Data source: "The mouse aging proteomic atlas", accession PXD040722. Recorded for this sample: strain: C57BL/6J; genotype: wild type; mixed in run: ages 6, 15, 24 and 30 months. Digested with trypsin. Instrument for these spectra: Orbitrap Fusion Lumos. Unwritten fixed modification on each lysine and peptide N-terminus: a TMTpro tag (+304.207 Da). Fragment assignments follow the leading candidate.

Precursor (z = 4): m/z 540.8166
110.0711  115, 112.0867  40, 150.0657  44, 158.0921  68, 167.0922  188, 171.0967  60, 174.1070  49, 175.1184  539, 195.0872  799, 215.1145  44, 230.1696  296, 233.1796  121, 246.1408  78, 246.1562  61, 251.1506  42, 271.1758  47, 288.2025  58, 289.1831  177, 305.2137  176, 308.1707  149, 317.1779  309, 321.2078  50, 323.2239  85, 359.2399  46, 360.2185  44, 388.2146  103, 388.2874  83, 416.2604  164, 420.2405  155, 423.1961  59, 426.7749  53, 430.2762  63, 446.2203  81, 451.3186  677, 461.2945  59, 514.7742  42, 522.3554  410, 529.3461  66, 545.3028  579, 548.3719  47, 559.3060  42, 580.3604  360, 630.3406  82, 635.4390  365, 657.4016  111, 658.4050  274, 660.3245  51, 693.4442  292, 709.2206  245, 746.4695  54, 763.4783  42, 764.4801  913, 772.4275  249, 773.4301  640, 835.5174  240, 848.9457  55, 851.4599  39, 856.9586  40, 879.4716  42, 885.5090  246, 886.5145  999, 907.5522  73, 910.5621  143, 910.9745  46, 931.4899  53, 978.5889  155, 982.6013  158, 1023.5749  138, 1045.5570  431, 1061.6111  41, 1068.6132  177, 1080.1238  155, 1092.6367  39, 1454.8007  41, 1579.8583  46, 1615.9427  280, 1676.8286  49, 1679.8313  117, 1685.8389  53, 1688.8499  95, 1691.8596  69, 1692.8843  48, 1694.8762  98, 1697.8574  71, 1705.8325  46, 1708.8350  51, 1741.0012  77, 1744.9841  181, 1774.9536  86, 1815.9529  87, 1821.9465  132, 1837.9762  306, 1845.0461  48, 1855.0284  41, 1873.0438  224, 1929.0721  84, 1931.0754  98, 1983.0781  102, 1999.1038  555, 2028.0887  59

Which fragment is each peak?
imm. R-NH3 at 112.0867 | y1-NH3 at 158.0921 | y1 at 175.1184 | y2-NH3 at 271.1758 | y2 at 288.2025 | cleaved tag at 305.2137 | y3 at 416.2604 | b1 at 420.2405 | b2 2+ at 426.7749 | y4 at 545.3028 | y5 at 660.3245 | b2-NH3 at 835.5174 | b4 at 1068.6132 | y6 at 1092.6367 | b6 at 1615.9427 | y9 at 1741.0012 | b7 at 1744.9841 | a8 at 1845.0461 | b8-H2O at 1855.0284 | b8 at 1873.0438

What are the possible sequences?
DKTDKDEQIR (99%)

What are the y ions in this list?
y1, y2, y3, y4, y5, y6 and y9.

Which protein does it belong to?
DNA repair protein RAD50 (Rad50, P70388), residues 544 to 553.